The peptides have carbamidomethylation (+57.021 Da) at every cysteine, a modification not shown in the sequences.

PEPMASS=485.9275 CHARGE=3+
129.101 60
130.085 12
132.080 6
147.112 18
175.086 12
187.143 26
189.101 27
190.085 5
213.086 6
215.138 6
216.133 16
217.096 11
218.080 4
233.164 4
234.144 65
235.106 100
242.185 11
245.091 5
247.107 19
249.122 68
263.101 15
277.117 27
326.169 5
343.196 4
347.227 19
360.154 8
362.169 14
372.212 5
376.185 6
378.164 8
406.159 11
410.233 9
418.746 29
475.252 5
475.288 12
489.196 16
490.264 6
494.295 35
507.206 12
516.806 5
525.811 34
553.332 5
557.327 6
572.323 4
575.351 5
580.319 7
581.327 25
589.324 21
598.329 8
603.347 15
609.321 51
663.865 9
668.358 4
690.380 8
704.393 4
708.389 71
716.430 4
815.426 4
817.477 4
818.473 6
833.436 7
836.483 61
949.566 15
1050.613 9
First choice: unidentified
Observed mass: 1454.761 Da

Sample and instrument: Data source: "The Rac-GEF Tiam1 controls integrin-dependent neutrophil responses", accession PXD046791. The sample was sourced from Mus musculus. Sample conditions: material: neutrophils; treatment: fMLP; bait GST-Rac1-G15A; extract: GST-Rac1-G15A pull-down, high-pH reversed-phase fractions. The protease used was trypsin. MS instrument: Orbitrap Fusion Lumos | fragmentation: HCD.